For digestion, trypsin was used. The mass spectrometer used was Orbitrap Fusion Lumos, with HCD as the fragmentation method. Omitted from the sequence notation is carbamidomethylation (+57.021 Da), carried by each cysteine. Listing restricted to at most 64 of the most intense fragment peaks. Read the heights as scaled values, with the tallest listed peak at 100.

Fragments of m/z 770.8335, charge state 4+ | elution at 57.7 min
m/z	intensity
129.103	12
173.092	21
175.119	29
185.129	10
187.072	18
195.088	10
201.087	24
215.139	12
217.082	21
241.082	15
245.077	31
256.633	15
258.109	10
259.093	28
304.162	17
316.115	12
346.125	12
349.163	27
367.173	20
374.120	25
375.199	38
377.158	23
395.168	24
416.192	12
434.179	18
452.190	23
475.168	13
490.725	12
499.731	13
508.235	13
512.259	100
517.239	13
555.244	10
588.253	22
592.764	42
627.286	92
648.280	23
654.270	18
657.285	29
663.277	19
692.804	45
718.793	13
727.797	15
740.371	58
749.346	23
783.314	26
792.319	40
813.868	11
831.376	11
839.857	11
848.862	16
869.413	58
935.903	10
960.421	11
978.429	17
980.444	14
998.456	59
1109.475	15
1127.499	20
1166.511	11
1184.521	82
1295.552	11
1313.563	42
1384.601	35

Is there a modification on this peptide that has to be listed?
No, none to report.

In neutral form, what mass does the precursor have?
The expression (m/z − 1.00728) × 4 evaluates to 3079.305 Da.

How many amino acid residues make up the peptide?
28 residues.

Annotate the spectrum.
173.09 is a2; 175.12 is y1; 185.13 is LA internal; 187.07 is EG internal; 195.09 is GH internal; 201.09 is b2; 217.08 is TD internal; 241.08 is EE-H2O internal; 245.08 is DE internal; 256.63 is y4^2; 258.11 is b3; 259.09 is EE internal; 304.16 is y2; 316.12 is EGE internal; 346.13 is TDE internal; 349.16 is GHGP internal; 367.17 is a4; 374.12 is DEE internal; 375.20 is y3; 377.16 is b4-H2O; 395.17 is b4; 416.19 is b9-H2O^2; 434.18 is b5-H2O; 452.19 is b5; 475.17 is TDEE internal; 490.73 is y8-H2O^2; 499.73 is y8^2; 512.26 is y4; 555.24 is b11^2; 588.25 is b7-H2O; 592.76 is y10^2; 627.29 is y5; 648.28 is y11-H2O^2; 654.27 is b13-H2O^2; 657.29 is y11^2; 663.28 is b13^2; 692.80 is y12^2; 718.79 is b14-H2O^2; 727.80 is b14^2; 740.37 is y6; 749.35 is y13^2; 783.31 is b15-H2O^2; 792.32 is b15^2; 813.87 is y14^2; 831.38 is b9-H2O; 839.86 is b16-H2O^2; 848.86 is b16^2; 869.41 is y7; 935.90 is y16^2; 960.42 is b10-H2O; 978.43 is b10; 980.44 is y8-H2O; 998.46 is y8; 1109.48 is b11; 1127.50 is y9; 1166.51 is y10-H2O; 1184.52 is y10; 1295.55 is y11-H2O; 1313.56 is y11; 1384.60 is y12

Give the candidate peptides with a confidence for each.
* EAGHGPGKDEMTDEELAEGEEEIDHAER [99%]

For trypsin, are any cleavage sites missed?
1, namely after K8.